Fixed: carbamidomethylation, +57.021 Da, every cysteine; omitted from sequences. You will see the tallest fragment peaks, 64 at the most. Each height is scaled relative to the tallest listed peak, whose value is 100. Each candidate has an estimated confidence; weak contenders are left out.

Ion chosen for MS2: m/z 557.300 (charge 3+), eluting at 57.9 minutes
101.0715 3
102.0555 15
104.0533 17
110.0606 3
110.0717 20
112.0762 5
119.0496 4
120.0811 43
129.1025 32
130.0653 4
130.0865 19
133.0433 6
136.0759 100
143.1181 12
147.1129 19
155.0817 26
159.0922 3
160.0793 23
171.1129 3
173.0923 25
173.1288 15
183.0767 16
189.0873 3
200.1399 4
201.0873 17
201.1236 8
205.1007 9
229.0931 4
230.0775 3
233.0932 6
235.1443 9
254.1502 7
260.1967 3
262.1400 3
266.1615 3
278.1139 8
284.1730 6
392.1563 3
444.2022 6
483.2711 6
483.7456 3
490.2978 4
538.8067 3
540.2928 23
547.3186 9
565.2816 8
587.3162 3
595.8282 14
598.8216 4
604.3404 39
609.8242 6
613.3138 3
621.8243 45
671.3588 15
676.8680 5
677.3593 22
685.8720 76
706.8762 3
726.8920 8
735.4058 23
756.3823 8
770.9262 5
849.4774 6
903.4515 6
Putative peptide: EAVYNNIMRRYLK
Probability: 0.99
PTMs: none
Elemental formula: C74H120N22O20S
Matched intensity: 58%
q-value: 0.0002
Protein match: Interferon-induced helicase C domain-containing protein 1 (Ifih1, Q8R5F7)
Location: 452-464
Organism: Mus musculus
Marked peaks: 102.0555 a1, 104.0533 immonium M, 129.1025 y1-H2O, 130.0865 y1-NH3, 136.0759 immonium Y, 143.1181 AV-CO internal, 147.1129 y1, 171.1129 AV internal, 173.0923 a2, 183.0767 b2-H2O, 201.0873 b2, 229.0931 NN internal, 260.1967 y2, 278.1139 YN internal, 392.1563 YNN internal, 490.2978 y7++, 538.8067 y8-NH3++, 547.3186 y8++, 595.8282 y9-NH3++, 604.3404 y9++, 677.3593 y10-NH3++, 685.8720 y10++, 726.8920 y11-NH3++, 735.4058 y11++, 770.9262 y12++, 849.4774 y6-NH3

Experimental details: The biological material was derived from Mus musculus. Experimental condition: fraction: SAX fraction pH 3. The proteins had been digested by trypsin. The spectra were recorded with HCD fragmentation.